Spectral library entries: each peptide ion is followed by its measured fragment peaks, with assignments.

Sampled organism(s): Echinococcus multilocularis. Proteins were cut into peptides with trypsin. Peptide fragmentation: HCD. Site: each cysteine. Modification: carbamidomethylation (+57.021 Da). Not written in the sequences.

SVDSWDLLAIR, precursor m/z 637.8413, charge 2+
[110.072,61],[114.091,74],[120.081,145],[129.102,40],[130.065,40],
[136.076,72],[158.092,24] (y1-NH3),[159.091,116] (imm(W)),[159.113,1000] (a2),[175.072,24] (int DS-CO),
[175.119,191] (y1),[187.107,257] (b2),[201.123,19] (int DL-CO),[203.067,65] (int DS),[226.118,33],
[229.119,23] (int DL),[271.176,22] (y2-NH3),[274.119,20] (int SW),[288.204,57] (y2),[302.138,82] (b3),
[342.210,24] (y3-NH3),[359.240,115] (y3),[371.139,23],[389.150,33],[413.237,22] (int DLLA),
[435.247,21] (y7-NH3++),[472.325,124] (y4),[502.229,19] (int SWDL),[504.173,35] (int DSWD),[585.408,238] (y5),
[617.258,22],[700.435,315] (y6),[706.436,25],[886.514,159] (y7),[973.549,191] (y8),
[1048.550,22],[1049.563,24],[1070.563,39] (y9-H2O),[1071.549,24] (y9-NH3),[1088.573,320] (y9)
Posterior probability: 99%

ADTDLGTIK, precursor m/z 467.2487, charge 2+
[70.066,181],[72.082,233],[74.061,251] (imm(T)),[84.045,119],[84.081,204] (imm(K-NH3)),
[86.097,1000] (imm(L/I)),[88.040,314] (imm(D)),[101.071,104],[104.053,100],[110.072,131],
[115.087,139],[120.081,189],[129.102,309] (y1-H2O),[130.087,196] (y1-NH3),[136.076,192],
[141.066,737],[147.113,443] (y1),[155.117,92],[157.134,115],[159.077,495] (a2),
[159.092,254],[175.119,326],[183.113,157],[187.072,417] (b2),[189.087,176],
[200.140,601],[216.652,317],[217.082,162],[228.134,122],[260.197,138] (y2),
[288.204,96],[302.646,191],[418.266,280] (y4),[505.255,108],[530.260,137],
[531.351,318] (y5),[634.297,125],[646.376,189] (y6),[705.330,223],[747.425,168] (y7)
Posterior probability: 99%

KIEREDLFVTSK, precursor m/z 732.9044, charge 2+
[110.072,164],[117.102,104],[120.081,373] (imm(F)),[129.103,1000] (y1-H2O),[130.087,288] (y1-NH3),
[136.076,359],[138.055,315],[147.113,567] (y1),[168.066,101],[175.119,124],
[190.053,109],[207.113,291],[216.135,155] (y2-H2O),[216.587,201],[234.145,658] (y2),
[235.108,205],[244.166,159],[335.193,806] (y3),[434.261,160] (y4),[502.281,188],
[516.279,223] (b8++),[551.815,122],[565.814,159] (b9++),[585.315,110],[723.903,197] (precursor-H2O++),
[724.399,198] (precursor-NH3++),[771.401,312] (b6),[833.430,141],[884.482,178] (b7),[948.447,110],
[1003.556,131] (a8),[1014.492,121],[1031.552,492] (b8),[1102.628,397] (a9),[1130.621,444] (b9),
[1187.653,108],[1209.556,176],[1213.656,204] (b10-H2O),[1231.663,157] (b10),[1336.715,114] (y11)
Posterior probability: 99%

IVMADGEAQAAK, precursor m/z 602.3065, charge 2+
[84.081,70] (imm(K-NH3)),[86.097,926] (imm(L/I)),[104.053,196] (imm(M)),[129.102,102] (y1-H2O),[130.069,57],
[130.086,47] (y1-NH3),[147.113,108] (y1),[155.118,60],[175.090,108] (int MA-CO),[185.165,1000] (a2),
[187.071,35] (int AD),[200.102,45] (int AQ),[203.085,73] (int MA),[203.120,80] (int VM-CO),[204.081,35],
[213.160,592] (b2),[216.438,112],[216.465,50],[218.150,43] (y2),[231.116,51] (int VM),
[233.095,51],[258.107,38] (int GEA),[289.187,98] (y3),[299.178,46],[302.627,41],
[302.666,39],[318.111,58] (int MAD),[344.202,37] (b3),[358.210,84],[373.136,37] (int ADGE),
[400.223,44] (y4-NH3),[417.245,48] (y4),[488.283,118] (y5),[572.226,45],[674.350,180] (y7),
[703.268,40],[789.375,228] (y8),[831.386,38],[860.413,270] (y9),[991.453,312] (y10)
Posterior probability: 99%